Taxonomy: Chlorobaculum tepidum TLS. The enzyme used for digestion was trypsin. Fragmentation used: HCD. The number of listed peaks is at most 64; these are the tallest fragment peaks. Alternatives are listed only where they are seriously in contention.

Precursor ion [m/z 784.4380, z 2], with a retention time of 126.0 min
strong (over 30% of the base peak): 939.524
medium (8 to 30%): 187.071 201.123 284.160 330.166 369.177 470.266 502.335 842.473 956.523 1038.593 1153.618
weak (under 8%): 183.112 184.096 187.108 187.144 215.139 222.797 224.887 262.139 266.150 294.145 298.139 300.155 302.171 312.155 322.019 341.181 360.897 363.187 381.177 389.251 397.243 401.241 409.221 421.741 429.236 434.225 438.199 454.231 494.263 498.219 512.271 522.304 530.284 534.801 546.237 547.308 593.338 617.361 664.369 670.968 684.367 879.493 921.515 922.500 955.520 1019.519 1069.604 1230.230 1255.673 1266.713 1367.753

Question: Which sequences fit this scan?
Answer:
  TVTLDVPPQDIITR (near certain)

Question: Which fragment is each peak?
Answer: {"939.524": "y8", "330.166": "int TLD", "1038.593": "y9", "470.266": "y8^2", "1153.618": "y10", "201.123": "b2", "284.160": "b3-H2O", "842.473": "y7", "502.335": "y4", "312.155": "int DVP", "302.171": "b3", "187.144": "int TL-CO", "1367.753": "y12", "215.139": "int TL", "922.500": "y8-NH3", "512.271": "b5-H2O", "1266.713": "y11", "530.284": "b5", "921.515": "y8-H2O", "421.741": "y7^2", "617.361": "y5", "183.112": "b2-H2O", "438.199": "int PPQD", "429.236": "int VTLD", "664.369": "int PPQDII", "397.243": "b4-H2O", "454.231": "int PQDI", "389.251": "y3"}

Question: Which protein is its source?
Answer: Protein QmcA (CT0796, Q8KE93), residues 63 to 76.

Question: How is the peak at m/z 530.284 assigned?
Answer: That's b5 at m/z 530.284, in other words the first 5 residues (TVTLD), charge 1+.

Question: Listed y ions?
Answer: y3, y4, y5, y7, y8, y9, y10, y11 and y12.